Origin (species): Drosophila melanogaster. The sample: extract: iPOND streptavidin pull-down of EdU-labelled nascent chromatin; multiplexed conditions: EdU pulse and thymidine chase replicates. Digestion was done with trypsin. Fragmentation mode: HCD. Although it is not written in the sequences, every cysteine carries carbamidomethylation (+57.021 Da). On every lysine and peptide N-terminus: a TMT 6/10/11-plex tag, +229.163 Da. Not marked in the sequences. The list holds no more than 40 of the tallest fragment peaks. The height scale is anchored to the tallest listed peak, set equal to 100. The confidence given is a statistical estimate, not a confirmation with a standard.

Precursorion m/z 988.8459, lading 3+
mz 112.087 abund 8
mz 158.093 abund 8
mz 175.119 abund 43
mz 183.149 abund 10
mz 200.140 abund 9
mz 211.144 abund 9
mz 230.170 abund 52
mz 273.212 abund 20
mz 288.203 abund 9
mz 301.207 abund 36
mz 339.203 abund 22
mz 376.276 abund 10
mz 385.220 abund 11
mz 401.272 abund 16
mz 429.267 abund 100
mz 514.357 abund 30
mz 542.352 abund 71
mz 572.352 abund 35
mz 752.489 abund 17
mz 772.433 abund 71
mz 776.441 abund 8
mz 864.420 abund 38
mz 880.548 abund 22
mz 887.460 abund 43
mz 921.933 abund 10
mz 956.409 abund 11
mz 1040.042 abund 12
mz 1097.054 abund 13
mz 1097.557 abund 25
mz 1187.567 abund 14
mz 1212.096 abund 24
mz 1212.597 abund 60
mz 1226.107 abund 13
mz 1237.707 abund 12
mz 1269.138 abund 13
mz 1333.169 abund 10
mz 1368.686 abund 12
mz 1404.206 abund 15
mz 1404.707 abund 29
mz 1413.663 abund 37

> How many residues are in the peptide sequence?
Residues: 25.

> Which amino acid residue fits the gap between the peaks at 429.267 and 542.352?
The step is 113.085; leucine or isoleucine (L/I) has residue mass 113.084 and matches it.

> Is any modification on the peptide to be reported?
No modification to report.

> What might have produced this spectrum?
AQLPLQIEDASRPENADDAEGLNIR
Confidence in the match: 99%

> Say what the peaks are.
429.267 = b2 | 542.352 = b3 | 772.433 = y7 | 1212.597 = y22²⁺ iso1 | 230.170 = tag ion | 175.119 = y1 | 887.460 = y8 | 864.420 = y16²⁺ | 1413.663 = y13 | 301.207 = b1 | 572.352 = y5 | 514.357 = a3 | 1097.557 = b18²⁺ iso1 | 1212.096 = y22²⁺ | 339.203 = int QLP | 880.548 = b6 | 273.212 = a1 | 752.489 = b5 | 401.272 = a2 | 1187.567 = y11 | 1097.054 = b18²⁺ | 1237.707 = b9 | 385.220 = y3-NH3 | 921.933 = y17²⁺ | 183.149 = int LP-CO | 211.144 = int LP | 288.203 = y2 | 158.093 = y1-NH3 | 112.087 = immonium R-NH3 | 776.441 = b12²⁺

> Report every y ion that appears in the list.
y1, y2, y5, y7, y8, y11, y13, y16, y17 and y22.

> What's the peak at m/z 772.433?
m/z 772.433 is due to y7, that is, the last 7 residues (AEGLNIR), charge 1+.

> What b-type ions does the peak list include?
b1, b2, b3, b5, b6, b9, b12 and b18.